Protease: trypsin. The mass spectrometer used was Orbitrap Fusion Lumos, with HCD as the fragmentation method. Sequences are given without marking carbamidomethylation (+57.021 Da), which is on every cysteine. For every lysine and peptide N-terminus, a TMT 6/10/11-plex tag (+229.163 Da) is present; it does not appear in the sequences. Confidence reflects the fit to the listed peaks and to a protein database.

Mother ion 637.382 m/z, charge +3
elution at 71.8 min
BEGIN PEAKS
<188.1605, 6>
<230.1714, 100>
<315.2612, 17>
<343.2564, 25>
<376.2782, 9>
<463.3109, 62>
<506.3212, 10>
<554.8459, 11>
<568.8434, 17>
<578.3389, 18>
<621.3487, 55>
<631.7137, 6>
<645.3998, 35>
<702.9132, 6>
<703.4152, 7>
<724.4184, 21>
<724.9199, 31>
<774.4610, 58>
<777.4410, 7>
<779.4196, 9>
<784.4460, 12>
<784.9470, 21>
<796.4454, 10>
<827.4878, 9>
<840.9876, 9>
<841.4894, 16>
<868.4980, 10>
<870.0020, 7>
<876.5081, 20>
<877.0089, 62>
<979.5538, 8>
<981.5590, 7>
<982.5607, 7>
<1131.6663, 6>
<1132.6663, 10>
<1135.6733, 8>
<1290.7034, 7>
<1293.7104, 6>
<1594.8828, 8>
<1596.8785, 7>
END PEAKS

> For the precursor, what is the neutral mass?
1909.124 Da, from (m/z − 1.00728) × 3.

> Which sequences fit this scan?
1) LYDGTKPVDSK [0.99]

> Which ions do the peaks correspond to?
intact tag: 230.1714
y2: 463.3109
y5: 774.4610
b3: 621.3487
y8++: 645.3998
b9++ iso1: 724.9199
b1: 343.2564
b9++: 724.4184
y10++ iso1: 784.9470
y3: 578.3389
a1: 315.2612
b6++: 568.8434
y10++: 784.4460
b2: 506.3212
y1: 376.2782
b5: 779.4196
y9++ iso1: 703.4152
y9++: 702.9132

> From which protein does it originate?
Putative cell wall binding repeat 2-containing protein (Dhaf_4483, B8FWI6), residues 862 to 872.